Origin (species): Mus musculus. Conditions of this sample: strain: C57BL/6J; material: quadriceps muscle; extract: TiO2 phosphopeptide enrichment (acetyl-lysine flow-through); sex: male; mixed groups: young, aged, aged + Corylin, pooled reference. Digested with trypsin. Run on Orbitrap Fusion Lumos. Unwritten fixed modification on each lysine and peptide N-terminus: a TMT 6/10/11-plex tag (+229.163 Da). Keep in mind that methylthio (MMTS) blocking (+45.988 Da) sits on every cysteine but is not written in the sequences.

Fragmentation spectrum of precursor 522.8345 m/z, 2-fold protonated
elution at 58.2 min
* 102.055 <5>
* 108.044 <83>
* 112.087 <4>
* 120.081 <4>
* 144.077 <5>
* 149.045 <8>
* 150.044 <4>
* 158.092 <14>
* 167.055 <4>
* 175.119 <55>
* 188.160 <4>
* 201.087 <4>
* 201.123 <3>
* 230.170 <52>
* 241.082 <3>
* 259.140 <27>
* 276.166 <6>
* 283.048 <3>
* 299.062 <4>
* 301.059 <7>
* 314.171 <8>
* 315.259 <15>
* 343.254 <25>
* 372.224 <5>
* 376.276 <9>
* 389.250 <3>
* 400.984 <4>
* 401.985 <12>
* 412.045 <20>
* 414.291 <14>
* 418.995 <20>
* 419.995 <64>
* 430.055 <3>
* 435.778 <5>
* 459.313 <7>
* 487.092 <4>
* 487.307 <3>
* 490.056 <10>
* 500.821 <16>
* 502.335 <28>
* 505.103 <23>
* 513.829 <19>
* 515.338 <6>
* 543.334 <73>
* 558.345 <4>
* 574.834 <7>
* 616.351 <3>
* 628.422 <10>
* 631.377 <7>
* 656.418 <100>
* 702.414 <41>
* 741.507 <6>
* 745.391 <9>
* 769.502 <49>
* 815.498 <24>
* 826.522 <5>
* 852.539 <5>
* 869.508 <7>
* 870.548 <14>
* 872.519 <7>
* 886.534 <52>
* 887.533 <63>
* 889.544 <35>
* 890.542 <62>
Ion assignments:
175.119 → y1
276.166 → y2
389.250 → y3
502.335 → y4
631.377 → y5
702.414 → y6
343.254 → b1
414.291 → b2
543.334 → b3
656.418 → b4
769.502 → b5
870.548 → b6
158.092 → y1-NH3
259.140 → y2-NH3
372.224 → y3-NH3
852.539 → b6-H2O
315.259 → a1
515.338 → a3
628.422 → a4
741.507 → a5
513.829 → parent-H2O^2
201.087 → int AQ(+0.98)
314.171 → int AQ(+0.98)L
112.087 → Imm-R-NH3
230.170 → whole tag
Candidate sequences:
#1 LAQ(+0.98)LITR [50%]
#2 LAQ(+0.98)IITR [50%]